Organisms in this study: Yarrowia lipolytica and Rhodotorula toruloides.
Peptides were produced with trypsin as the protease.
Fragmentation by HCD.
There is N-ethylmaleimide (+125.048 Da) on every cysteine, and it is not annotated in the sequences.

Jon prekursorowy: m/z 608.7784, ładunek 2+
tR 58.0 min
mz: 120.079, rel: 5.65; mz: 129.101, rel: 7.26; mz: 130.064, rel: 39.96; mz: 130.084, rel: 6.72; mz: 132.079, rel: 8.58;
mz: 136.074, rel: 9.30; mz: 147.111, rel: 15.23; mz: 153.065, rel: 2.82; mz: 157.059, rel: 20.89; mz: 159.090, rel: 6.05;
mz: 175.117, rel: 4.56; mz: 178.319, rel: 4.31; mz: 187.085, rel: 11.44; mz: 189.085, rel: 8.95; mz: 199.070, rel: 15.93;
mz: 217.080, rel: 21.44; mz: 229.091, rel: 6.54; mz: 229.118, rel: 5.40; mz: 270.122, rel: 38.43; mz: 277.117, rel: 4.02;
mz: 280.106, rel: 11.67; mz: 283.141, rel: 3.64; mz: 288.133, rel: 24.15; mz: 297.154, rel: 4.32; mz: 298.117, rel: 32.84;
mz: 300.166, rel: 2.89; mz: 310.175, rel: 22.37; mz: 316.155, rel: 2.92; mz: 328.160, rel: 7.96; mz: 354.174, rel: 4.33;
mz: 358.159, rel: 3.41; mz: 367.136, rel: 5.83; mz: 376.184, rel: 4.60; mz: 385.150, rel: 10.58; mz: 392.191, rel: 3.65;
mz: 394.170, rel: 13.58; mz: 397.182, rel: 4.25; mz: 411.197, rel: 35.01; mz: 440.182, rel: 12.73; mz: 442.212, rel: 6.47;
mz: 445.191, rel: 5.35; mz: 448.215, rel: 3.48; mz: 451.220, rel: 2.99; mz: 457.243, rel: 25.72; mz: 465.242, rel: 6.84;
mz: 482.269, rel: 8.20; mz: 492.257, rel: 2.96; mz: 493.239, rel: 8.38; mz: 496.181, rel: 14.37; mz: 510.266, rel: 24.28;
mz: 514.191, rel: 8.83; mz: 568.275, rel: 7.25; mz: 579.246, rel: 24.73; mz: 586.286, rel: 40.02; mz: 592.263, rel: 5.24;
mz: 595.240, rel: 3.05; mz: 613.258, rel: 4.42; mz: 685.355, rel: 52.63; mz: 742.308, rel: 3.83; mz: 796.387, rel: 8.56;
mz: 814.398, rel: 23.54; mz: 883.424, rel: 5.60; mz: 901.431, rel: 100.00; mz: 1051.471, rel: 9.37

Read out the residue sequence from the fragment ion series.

The precursor appears at m/z 608.7784 with charge 2+; its neutral mass is 1215.542 Da.

The y series goes from the C-terminus, and its starting value is water plus a proton (19.018):
y1 147.111: +128.093 = K
y2 310.175: +163.064 = Y
y3 457.243: +147.068 = F
y4 586.286: +129.043 = E
y5 685.355: +99.069 = V
y6 814.398: +129.043 = E
y7 901.431: +87.033 = S
The gap from the last y ion to the whole peptide (MH+) is 315.12, which corresponds to a gap that could be E + W

From these steps alone: [gap 315.12]SEVEFYK.

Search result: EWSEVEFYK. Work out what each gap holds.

315.12 Da is EW, whose residues add up to 315.122.
Total: 1215.545 Da calculated, 1215.542 Da from the precursor.

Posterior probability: 0.99
Fragment annotation: 120.08 Imm-F, 129.10 y1-H2O, 130.08 y1-NH3, 136.07 Imm-Y, 147.11 y1, 159.09 Imm-W, 189.09 int(SE-CO), 199.07 int(SE-H2O), 217.08 int(SE), 229.12 int(EV), 277.12 int(EF), 288.13 a2, 298.12 b2-H2O, 310.18 y2, 358.16 int(EVE), 376.18 int(VEF), 385.15 b3-H2O, 440.18 int(EFY), 442.21 y7-H2O^2, 445.19 int(SEVE), 451.22 y7^2, 457.24 y3, 514.19 b4-H2O, 568.28 y4-H2O, 586.29 y4, 613.26 b5-H2O, 685.36 y5, 742.31 b6-H2O, 796.39 y6-H2O, 814.40 y6, 883.42 y7-H2O, 901.43 y7